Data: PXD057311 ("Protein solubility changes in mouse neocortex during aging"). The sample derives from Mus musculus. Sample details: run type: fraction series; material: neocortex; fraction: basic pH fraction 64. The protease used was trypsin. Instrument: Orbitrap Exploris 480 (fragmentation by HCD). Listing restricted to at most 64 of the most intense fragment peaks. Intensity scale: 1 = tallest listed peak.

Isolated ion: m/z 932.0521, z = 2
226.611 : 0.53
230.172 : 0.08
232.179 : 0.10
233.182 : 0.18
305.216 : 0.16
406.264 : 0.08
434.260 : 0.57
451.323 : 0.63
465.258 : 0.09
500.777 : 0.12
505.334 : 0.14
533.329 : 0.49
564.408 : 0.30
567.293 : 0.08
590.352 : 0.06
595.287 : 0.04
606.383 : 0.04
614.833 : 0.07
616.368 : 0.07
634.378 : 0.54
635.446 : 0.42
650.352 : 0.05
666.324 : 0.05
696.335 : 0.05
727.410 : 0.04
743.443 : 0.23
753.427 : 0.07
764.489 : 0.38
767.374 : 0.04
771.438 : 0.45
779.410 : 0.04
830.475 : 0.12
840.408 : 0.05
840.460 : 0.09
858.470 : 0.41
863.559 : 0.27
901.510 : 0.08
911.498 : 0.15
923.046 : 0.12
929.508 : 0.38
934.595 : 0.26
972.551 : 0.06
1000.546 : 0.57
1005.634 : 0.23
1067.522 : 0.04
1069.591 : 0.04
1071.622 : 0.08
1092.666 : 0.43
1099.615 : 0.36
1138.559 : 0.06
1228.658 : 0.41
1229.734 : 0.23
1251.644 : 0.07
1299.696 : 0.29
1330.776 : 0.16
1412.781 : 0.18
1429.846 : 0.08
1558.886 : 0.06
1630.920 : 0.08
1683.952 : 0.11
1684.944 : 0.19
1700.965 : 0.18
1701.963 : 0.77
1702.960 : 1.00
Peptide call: [+304.2071]-EVTHSAAVEALK[+304.2071] (99%)
Mods: a TMTpro tag on the N-terminus and a TMTpro tag on K12
Molecular formula: C70[13C]14H141N17[15N]4O25
Theoretical neutral mass: 1862.0759 Da
Intensity explained: 71%
Bond coverage: 11 of 11
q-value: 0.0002
Peak identities: 305.216 tag ion; 406.264 a1; 434.260 b1; 451.323 y1; 465.258 b6(2+); 500.777 b7(2+); 505.334 a2; 533.329 b2; 564.408 y2; 606.383 a3; 614.833 b9(2+); 616.368 b3-H2O; 634.378 b3; 635.446 y3; 650.352 b10(2+); 743.443 a4; 753.427 b4-H2O; 764.489 y4; 771.438 b4; 830.475 a5; 840.460 b5-H2O; 858.470 b5; 863.559 y5; 901.510 a6; 911.498 b6-H2O; 923.046 precursor-H2O(2+); 929.508 b6; 934.595 y6; 972.551 a7; 1000.546 b7; 1005.634 y7; 1071.622 a8; 1092.666 y8; 1099.615 b8; 1228.658 b9; 1229.734 y9; 1299.696 b10; 1330.776 y10; 1412.781 b11; 1429.846 y11